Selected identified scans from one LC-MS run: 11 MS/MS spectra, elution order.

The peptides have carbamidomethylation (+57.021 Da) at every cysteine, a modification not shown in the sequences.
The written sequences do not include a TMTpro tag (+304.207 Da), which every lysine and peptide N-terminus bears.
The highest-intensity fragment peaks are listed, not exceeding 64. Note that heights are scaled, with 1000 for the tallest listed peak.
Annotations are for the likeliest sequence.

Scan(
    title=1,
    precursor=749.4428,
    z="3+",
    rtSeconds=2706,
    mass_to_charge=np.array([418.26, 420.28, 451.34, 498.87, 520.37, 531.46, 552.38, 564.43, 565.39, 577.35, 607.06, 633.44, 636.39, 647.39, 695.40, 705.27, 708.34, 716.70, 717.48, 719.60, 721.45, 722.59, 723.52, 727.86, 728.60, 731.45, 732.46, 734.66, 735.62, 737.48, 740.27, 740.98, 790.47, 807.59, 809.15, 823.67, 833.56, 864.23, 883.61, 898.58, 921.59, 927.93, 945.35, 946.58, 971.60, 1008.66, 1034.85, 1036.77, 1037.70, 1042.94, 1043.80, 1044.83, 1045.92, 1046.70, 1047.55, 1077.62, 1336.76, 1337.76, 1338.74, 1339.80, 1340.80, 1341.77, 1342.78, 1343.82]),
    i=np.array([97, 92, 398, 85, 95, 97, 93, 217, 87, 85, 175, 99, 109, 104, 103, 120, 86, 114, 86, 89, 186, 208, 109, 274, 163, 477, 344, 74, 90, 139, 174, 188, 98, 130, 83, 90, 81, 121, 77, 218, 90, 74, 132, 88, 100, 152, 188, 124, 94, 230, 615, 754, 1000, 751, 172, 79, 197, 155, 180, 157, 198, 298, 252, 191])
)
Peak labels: [(451.34, "y1"), (883.61, "y2"), (607.06, "y5++"), (1341.77, "y6"), (807.59, "y9++"), (864.23, "y10++"), (927.93, "y11++"), (520.37, "b2"), (633.44, "b3"), (898.58, "b11++"), (1342.78, "y6 M+1")]
Possible peptides:
  SQIGNTESELKK: 90%
Share of listed intensity explained: 16%
Order not fixed by the main ion series: G4-T6, S8-L10

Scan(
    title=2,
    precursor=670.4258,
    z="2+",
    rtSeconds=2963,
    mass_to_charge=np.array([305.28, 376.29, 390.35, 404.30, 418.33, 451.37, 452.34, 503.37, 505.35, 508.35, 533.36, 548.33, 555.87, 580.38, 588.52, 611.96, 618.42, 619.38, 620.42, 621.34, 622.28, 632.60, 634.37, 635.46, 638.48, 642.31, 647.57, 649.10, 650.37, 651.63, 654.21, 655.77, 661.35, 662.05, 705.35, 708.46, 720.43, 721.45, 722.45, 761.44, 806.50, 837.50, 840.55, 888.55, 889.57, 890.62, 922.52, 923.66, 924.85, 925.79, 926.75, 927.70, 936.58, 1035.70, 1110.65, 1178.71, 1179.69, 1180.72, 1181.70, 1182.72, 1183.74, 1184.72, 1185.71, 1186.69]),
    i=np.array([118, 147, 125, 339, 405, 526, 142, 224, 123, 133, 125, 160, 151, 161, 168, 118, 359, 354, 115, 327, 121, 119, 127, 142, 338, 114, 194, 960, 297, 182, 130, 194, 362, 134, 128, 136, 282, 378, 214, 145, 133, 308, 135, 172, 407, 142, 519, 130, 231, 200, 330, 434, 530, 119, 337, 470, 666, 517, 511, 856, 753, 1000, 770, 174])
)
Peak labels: [(451.37, "y1"), (580.38, "y2"), (837.50, "y5"), (936.58, "y6"), (404.30, "b1"), (503.37, "b2"), (889.57, "b6"), (376.29, "a1"), (661.35, "p-H2O++"), (452.34, "y1 M+1"), (890.62, "b6 M+1")]
Possible peptides:
  VVGSLEK: 90%
Share of listed intensity explained: 17%
Order not fixed by the main ion series: G3-L5

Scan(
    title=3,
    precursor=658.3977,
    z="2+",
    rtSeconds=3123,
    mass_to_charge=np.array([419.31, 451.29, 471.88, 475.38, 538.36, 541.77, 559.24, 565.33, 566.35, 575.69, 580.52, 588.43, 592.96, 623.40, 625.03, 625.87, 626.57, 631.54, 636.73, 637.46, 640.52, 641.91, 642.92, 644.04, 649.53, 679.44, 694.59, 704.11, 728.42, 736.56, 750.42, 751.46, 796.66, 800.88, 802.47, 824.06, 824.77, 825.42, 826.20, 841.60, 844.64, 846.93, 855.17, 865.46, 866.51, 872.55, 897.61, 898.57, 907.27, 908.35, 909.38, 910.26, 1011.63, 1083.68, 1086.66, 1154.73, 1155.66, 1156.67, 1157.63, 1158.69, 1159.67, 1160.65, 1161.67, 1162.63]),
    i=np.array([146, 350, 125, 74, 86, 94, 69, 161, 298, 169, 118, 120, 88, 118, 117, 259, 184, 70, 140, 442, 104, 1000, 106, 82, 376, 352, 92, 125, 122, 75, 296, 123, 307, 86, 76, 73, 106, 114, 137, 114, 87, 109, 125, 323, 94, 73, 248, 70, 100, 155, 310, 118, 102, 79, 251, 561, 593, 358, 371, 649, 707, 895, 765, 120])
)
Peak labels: [(451.29, "y1"), (566.35, "y2"), (679.44, "y3"), (736.56, "y4"), (637.46, "b4"), (750.42, "b5"), (865.46, "b6"), (649.53, "p-H2O++"), (751.46, "b5 M+1"), (866.51, "b6 M+1")]
Possible peptides:
  GFAGLDK: 85%
Share of listed intensity explained: 19%
Order not fixed by the main ion series: G1-A3

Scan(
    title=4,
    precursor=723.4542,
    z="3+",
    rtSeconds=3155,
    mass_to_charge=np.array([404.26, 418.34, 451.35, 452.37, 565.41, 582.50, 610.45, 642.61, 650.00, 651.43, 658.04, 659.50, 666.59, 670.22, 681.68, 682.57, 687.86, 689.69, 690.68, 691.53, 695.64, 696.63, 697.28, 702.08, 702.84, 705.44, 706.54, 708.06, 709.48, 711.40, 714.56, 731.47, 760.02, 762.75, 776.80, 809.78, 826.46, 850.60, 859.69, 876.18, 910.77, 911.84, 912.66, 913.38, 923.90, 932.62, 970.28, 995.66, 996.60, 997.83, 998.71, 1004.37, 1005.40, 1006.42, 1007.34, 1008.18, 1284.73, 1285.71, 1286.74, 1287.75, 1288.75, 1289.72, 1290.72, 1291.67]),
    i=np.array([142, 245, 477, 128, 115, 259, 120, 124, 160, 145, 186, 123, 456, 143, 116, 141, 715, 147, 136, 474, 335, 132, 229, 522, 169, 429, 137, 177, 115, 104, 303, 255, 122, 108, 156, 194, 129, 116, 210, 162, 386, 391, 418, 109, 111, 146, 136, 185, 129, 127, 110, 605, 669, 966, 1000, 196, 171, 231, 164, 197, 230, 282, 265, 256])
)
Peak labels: [(451.35, "y1"), (651.43, "y3"), (1005.40, "y6"), (826.46, "y9++"), (876.18, "y10++"), (418.34, "b1"), (731.47, "b4"), (582.50, "b5++"), (695.64, "b7++"), (859.69, "b10++"), (452.37, "y1 M+1")]
Possible peptides:
  LVVDKPEQTVK: 99%
Share of listed intensity explained: 19%
Order not fixed by the main ion series: V3-D4, P6-E7, T9-V10

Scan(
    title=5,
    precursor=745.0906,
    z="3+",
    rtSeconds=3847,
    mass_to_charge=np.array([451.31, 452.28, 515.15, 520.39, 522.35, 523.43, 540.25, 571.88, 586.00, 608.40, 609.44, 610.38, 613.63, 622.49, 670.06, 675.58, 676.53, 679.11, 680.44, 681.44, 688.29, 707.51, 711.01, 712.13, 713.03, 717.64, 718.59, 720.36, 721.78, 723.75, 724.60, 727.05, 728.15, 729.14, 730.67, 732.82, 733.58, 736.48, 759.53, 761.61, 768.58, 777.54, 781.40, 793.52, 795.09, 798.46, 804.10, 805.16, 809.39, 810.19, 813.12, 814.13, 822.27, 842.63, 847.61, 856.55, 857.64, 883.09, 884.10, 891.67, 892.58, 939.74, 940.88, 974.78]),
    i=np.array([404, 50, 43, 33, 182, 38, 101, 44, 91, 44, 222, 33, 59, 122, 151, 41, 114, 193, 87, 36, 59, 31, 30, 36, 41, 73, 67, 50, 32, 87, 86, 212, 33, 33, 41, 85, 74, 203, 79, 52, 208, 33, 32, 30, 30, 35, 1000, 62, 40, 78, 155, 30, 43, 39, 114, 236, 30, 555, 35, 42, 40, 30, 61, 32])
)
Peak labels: [(451.31, "y1"), (522.35, "y2"), (609.44, "y3"), (680.44, "y4"), (781.40, "y5"), (675.58, "b4"), (676.53, "b10++"), (727.05, "b11++"), (813.12, "b13++"), (856.55, "b14++"), (586.00, "b9-H2O++"), (768.58, "b12-H2O++"), (804.10, "b13-H2O++"), (847.61, "b14-H2O++"), (883.09, "b15-H2O++"), (452.28, "y1 M+1"), (610.38, "y3 M+1"), (681.44, "y4 M+1")]
Possible peptides:
  AVLSPESSIYTTASAK: 90%
Share of listed intensity explained: 58%
Order not fixed by the main ion series: A1-S4, P5-Y10

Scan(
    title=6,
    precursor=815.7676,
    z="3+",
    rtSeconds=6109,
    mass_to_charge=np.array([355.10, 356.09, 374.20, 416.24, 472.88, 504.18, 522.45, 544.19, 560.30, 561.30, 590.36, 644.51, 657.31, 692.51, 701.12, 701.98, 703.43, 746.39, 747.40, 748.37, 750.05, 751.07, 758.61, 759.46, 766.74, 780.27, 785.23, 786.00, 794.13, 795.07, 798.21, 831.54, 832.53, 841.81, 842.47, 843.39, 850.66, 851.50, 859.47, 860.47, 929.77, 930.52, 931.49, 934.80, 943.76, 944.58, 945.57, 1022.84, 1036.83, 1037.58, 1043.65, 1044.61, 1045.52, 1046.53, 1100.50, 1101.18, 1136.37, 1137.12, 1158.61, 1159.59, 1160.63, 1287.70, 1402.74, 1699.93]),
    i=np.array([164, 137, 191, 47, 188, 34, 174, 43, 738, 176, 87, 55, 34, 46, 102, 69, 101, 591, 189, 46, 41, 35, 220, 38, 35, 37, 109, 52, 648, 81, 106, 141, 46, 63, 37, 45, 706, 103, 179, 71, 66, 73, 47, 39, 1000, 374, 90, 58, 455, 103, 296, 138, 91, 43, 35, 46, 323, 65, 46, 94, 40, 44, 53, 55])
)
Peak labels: [(374.20, "y3"), (560.30, "y4"), (746.39, "y5"), (859.47, "y6"), (930.52, "y7"), (1045.52, "y8"), (1159.59, "y9"), (1287.70, "y10"), (1402.74, "y11"), (590.36, "b3"), (703.43, "b4"), (831.54, "b5"), (472.88, "b6++"), (1043.65, "b7"), (522.45, "b7++"), (1158.61, "b8"), (701.12, "b10++"), (758.61, "b11++"), (794.13, "b12++"), (1699.93, "b13"), (850.66, "b13++"), (943.76, "b14++"), (1036.83, "b15++"), (1100.50, "b16++"), (1136.37, "b17++"), (842.47, "y6-NH3"), (561.30, "y4 M+1"), (747.40, "y5 M+1"), (832.53, "b5 M+1"), (860.47, "y6 M+1"), (931.49, "y7 M+1"), (1044.61, "b7 M+1"), (1046.53, "y8 M+1"), (1160.63, "y9 M+1")]
Possible peptides:
  GDILQIVDQNDALWWQAR: 99%
Share of listed intensity explained: 77%
Order not fixed by the main ion series: G1-I3

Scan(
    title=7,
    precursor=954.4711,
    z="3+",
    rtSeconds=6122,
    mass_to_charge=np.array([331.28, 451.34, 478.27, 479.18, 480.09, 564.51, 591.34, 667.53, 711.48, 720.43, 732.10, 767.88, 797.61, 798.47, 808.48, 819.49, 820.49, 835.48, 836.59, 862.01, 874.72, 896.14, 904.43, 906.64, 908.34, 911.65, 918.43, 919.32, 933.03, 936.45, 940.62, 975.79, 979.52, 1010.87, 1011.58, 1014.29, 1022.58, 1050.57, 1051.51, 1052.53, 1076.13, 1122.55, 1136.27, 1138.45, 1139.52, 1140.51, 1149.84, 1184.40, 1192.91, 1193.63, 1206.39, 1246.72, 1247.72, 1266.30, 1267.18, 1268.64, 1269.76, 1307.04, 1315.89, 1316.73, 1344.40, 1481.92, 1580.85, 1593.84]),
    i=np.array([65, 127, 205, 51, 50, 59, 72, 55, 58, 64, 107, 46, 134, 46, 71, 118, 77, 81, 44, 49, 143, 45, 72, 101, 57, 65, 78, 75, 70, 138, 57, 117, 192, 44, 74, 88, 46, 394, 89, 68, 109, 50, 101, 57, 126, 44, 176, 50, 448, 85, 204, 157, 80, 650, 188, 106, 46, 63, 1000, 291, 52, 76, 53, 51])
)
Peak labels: [(331.28, "y3"), (478.27, "y4"), (591.34, "y5"), (835.48, "y7"), (1139.52, "y10"), (1268.64, "y11"), (808.48, "y14++"), (906.64, "y16++"), (819.49, "b5"), (1050.57, "b7"), (1246.72, "b9"), (1593.84, "b12"), (797.61, "b12++"), (862.01, "b13++"), (1014.29, "b16++"), (1136.27, "b18++"), (1192.91, "b19++"), (1266.30, "b20++"), (1315.89, "b21++"), (1344.40, "b22++"), (904.43, "y8-H2O"), (1122.55, "y10-NH3"), (732.10, "b11-H2O++"), (979.52, "y9 or b6"), (479.18, "y4 M+1"), (820.49, "b5 M+1"), (836.59, "y7 M+1"), (1051.51, "b7 M+1"), (1140.51, "y10 M+1"), (1247.72, "b9 M+1"), (1269.76, "y11 M+1")]
Possible peptides:
  ALCAVCAPVSFLECGSDELFVGR: 99%
Share of listed intensity explained: 63%
Order not fixed by the main ion series: A1-V5, C6-A7, P8-V9, S10-L12, C14-S16, D17-E18

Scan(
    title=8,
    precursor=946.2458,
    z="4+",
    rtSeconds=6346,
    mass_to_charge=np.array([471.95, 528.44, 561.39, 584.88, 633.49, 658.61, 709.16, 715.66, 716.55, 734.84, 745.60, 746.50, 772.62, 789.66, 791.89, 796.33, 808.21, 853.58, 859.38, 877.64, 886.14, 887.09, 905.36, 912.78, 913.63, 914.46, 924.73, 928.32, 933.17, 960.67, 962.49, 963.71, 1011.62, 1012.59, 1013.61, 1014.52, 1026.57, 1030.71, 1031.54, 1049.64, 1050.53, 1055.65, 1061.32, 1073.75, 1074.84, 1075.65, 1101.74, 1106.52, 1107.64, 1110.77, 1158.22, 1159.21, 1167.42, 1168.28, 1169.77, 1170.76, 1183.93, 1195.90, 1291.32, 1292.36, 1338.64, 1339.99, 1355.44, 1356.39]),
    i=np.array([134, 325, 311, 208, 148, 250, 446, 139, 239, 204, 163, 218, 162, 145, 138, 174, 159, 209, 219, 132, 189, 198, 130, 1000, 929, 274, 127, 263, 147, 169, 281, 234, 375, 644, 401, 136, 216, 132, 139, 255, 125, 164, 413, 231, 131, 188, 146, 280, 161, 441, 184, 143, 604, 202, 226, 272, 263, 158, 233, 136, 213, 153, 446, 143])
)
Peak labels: [(561.39, "y5"), (745.60, "y7"), (905.36, "y8"), (962.49, "y9"), (1049.64, "y10"), (1106.52, "y11"), (1075.65, "y22++"), (1183.93, "y24++"), (1291.32, "y26++"), (1355.44, "y27++"), (633.49, "b3"), (746.50, "b4"), (960.67, "b6"), (1073.75, "b7"), (709.16, "b10++"), (1061.32, "b16++"), (1110.77, "b17++"), (1167.42, "b18++"), (1195.90, "b19++"), (1031.54, "y10-H2O"), (1055.65, "b7-H2O"), (1050.53, "y10 M+1"), (1074.84, "b7 M+1"), (1107.64, "y11 M+1")]
Possible peptides:
  EAQLLTLQNTSEFDILVIGGGATGSGCALDAVTR: 90%
Share of listed intensity explained: 38%
Order not fixed by the main ion series: E1-Q3, L5-T6, N9-T10, S11-E12, F13-L16, G20-T23, A28-L29, D30-R34

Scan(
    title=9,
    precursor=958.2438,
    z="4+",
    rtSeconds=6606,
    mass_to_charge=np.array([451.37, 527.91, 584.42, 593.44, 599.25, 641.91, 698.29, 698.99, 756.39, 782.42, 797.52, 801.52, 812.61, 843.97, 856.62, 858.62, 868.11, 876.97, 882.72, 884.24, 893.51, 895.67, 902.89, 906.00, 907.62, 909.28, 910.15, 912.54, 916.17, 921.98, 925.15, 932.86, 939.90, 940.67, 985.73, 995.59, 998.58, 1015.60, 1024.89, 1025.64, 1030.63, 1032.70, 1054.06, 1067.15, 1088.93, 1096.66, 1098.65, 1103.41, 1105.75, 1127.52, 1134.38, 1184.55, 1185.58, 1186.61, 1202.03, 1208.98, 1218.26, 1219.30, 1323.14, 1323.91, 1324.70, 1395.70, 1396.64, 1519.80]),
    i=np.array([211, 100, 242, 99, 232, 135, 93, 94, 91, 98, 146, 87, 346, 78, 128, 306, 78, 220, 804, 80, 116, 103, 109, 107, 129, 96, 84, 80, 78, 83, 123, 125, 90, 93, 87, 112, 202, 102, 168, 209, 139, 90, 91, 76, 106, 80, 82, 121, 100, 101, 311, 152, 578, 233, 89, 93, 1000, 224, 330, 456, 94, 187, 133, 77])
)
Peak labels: [(451.37, "y1"), (797.52, "y4"), (527.91, "y6++"), (876.97, "y12++"), (998.58, "y14++"), (1105.75, "y16++"), (1134.38, "y17++"), (599.25, "b2"), (912.54, "b5"), (1185.58, "b8"), (868.11, "y12-H2O++"), (1030.63, "b17-H2O++"), (1218.26, "b20++ or y19++"), (1323.14, "y21++ or b22-H2O++"), (1395.70, "b10 or y9"), (1186.61, "b8 M+1")]
Possible peptides:
  MYPTDDSAPLPAGTLDQPLFEVIQEAM(ox)QK: 98%
Share of listed intensity explained: 38%
Order not fixed by the main ion series: M1-Y2, P3-D5, D6-A8, P9-A12, T14-L15, D16-Q17, P18-I23, Q24-E25, A26-Q28

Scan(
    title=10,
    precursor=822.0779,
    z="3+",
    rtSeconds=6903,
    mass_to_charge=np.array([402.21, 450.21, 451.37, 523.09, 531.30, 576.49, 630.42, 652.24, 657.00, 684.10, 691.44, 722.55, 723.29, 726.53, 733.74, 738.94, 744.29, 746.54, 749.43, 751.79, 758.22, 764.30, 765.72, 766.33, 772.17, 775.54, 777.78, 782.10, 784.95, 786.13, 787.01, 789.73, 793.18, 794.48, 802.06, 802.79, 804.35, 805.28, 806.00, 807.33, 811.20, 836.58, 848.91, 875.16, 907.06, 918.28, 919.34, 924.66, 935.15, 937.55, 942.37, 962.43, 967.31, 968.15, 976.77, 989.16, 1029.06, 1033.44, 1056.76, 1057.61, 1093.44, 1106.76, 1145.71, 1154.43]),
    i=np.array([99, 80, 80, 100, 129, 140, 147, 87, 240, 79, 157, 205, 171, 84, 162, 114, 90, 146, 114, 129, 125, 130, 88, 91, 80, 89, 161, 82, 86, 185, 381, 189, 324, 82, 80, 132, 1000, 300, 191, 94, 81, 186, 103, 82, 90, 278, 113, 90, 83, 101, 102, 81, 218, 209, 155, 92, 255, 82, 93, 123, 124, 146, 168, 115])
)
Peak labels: [(402.21, "y3"), (531.30, "y4"), (630.42, "y5"), (793.18, "y6"), (907.06, "y15++"), (766.33, "b4"), (924.66, "b6"), (657.00, "b9++"), (722.55, "b10++"), (787.01, "b11++"), (918.28, "b13++"), (1145.71, "b17++"), (749.43, "b4-NH3")]
Possible peptides:
  SIFNSAMQEMEVYVENIR: 90%
Share of listed intensity explained: 25%
Order not fixed by the main ion series: S1-F3, S5-A6, M7-E9, N16-I17

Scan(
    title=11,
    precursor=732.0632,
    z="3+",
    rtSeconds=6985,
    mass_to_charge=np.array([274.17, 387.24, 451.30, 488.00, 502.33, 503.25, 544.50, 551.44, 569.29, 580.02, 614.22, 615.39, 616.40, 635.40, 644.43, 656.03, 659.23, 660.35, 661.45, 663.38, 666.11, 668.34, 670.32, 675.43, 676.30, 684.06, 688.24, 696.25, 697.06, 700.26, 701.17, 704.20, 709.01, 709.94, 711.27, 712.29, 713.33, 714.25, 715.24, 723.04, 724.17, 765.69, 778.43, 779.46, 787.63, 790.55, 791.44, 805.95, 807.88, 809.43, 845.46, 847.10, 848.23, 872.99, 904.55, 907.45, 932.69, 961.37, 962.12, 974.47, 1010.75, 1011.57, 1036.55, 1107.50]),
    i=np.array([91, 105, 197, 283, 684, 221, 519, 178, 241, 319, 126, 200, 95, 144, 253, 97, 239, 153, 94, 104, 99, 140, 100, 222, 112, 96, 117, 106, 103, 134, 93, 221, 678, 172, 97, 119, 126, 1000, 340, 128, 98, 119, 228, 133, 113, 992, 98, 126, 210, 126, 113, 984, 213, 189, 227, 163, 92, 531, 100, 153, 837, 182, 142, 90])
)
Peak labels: [(274.17, "y2"), (387.24, "y3"), (502.33, "y4"), (615.39, "y5"), (778.43, "y6"), (907.45, "y7"), (1036.55, "y8"), (1107.50, "y9"), (675.43, "y11++"), (659.23, "b4"), (845.46, "b5"), (974.47, "b6"), (544.50, "b7++"), (580.02, "b8++"), (644.43, "b9++"), (709.01, "b10++"), (790.55, "b11++"), (847.10, "b12++"), (904.55, "b13++"), (961.37, "b14++"), (1010.75, "b15++"), (503.25, "y4 M+1"), (616.40, "y5 M+1"), (779.46, "y6 M+1")]
Possible peptides:
  SPAVWELAEEYLDIVR: 90%
Share of listed intensity explained: 56%
Order not fixed by the main ion series: S1-V4

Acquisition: Biological source: Homo sapiens. The sample was digested using trypsin. For these measurements the instrument was Orbitrap Eclipse and fragmentation was done by CID. Expect fragment mass errors of up to 0.5 m/z.